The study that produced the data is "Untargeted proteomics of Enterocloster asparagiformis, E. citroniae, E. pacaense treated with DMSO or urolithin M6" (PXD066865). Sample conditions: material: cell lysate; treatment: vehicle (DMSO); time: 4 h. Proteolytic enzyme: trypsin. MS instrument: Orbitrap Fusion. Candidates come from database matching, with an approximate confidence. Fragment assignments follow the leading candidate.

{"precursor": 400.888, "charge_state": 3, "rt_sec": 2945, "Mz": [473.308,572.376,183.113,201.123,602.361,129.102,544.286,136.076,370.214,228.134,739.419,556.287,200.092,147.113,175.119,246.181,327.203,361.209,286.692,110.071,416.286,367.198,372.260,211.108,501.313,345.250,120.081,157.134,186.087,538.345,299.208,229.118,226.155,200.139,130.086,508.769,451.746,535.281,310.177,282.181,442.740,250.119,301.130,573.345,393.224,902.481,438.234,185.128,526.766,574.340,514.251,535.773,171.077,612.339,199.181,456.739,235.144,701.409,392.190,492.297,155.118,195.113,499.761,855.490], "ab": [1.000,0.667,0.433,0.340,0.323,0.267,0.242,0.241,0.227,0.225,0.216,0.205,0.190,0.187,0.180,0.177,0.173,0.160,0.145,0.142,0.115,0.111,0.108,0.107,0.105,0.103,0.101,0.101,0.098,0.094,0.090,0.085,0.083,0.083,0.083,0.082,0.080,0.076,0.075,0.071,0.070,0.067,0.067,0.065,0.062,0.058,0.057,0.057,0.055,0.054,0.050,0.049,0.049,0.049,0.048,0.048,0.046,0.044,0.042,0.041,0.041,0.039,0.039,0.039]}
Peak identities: {"H immonium": 110.071, "Y immonium": 136.076, "a2": 157.134, "y1": 175.119, "b2": 185.128, "internal NIV": 327.203, "y6-H2O++": 361.209, "y6++": 370.214, "y7-H2O++": 442.740, "y7++": 451.746, "y8-H2O++": 499.761, "y4": 501.313, "y8++": 508.769, "y9-H2O++": 535.281, "y9-NH3++": 535.773, "y9++": 544.286, "y5": 602.361, "y6": 739.419, "y7": 902.481}
Proposed peptides:
* IANYHTNIVR: 99%
PTMs: none; Molecular formula: C53H85N17O15; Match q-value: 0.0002; Species: [Clostridium] asparagiforme; Precursor neutral mass: 1199.642 Da